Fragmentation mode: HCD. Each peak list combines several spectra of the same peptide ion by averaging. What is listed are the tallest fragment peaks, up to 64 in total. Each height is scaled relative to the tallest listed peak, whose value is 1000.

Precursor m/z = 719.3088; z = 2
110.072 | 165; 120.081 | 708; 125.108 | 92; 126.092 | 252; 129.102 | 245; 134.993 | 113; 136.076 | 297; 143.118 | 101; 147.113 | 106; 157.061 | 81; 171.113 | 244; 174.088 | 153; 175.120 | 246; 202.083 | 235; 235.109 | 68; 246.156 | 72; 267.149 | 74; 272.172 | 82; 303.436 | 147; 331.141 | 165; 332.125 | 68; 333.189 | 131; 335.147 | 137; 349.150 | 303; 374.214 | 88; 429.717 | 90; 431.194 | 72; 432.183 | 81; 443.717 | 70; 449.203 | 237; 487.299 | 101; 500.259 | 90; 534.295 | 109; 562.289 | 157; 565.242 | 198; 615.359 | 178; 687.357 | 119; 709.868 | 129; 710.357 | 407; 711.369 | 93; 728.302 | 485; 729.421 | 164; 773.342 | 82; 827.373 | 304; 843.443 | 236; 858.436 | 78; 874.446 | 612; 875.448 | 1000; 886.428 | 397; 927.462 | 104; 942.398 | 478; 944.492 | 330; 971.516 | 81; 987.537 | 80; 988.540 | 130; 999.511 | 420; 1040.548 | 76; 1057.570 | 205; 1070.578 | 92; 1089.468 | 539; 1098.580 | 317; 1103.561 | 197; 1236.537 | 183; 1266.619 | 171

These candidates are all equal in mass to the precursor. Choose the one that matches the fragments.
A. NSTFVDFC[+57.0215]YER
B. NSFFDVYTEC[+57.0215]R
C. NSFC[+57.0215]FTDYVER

Option B, NSFFDVYTEC[+57.0215]R.

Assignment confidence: firm
Explained peaks:
- imm. F, 120.08
- imm. Y, 136.08
- a2, 174.09
- y1, 175.12
- b2, 202.08
- b3-H2O, 331.14
- b3-NH3, 332.13
- y2, 335.15
- b3, 349.15
- y4, 565.24
- y5, 728.30
- y6, 827.37
- y7, 942.40
- y8, 1089.47
- y9, 1236.54